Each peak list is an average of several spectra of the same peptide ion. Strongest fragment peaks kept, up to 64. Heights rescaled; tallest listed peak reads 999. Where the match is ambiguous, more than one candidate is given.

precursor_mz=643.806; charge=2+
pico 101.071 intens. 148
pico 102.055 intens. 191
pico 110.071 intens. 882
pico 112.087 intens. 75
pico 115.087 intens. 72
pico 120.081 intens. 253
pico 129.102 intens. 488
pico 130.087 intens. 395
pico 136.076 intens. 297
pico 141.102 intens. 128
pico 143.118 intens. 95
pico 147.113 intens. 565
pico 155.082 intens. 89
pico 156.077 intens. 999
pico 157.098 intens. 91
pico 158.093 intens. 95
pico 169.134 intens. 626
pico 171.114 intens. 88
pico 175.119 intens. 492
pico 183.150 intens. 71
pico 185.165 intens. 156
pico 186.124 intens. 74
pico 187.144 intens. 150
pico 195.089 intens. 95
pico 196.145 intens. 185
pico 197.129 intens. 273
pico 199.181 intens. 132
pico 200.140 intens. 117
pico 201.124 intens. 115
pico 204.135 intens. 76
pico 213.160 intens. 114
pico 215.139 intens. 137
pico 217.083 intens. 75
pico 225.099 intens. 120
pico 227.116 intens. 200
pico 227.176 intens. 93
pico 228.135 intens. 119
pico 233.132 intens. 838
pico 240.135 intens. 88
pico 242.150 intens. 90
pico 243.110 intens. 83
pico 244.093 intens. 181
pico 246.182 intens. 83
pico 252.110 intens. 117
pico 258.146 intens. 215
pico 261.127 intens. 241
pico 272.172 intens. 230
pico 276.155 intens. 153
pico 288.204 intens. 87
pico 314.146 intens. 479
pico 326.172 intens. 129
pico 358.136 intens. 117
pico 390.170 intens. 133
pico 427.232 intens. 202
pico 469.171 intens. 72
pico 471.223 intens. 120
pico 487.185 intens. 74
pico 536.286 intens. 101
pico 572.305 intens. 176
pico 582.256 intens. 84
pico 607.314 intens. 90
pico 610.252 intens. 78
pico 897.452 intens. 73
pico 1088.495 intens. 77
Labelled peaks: y1 = 156.077, y2 = 227.116, y3 = 314.146, y4 = 427.232, y8 = 897.452, b2 = 261.127, b3 = 390.170, b2-64 = 197.129, b3-64 = 326.172, b4-18 = 487.185, a2 = 233.132, internal DQN = 358.136, internal DQNL = 471.223, imm(Q) = 101.071, imm(E) = 102.055, imm(H) = 110.071
Plausible peptides:
1. M(+15.99)LEDQNLISAH (prob. 0.99)
Theoretical neutral mass: 1285.5973 Da
Backbone bonds with an ion: 6 of 10
Protein match: DNA-binding transcriptional dual regulator CRP (crp, P0ACJ8)
Location: 190-200
Protein's organism: Escherichia coli
Residues the ladder does not order: M1-L2, D4-L7

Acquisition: The sample under study is from Escherichia coli. Ion dissociation was performed by HCD.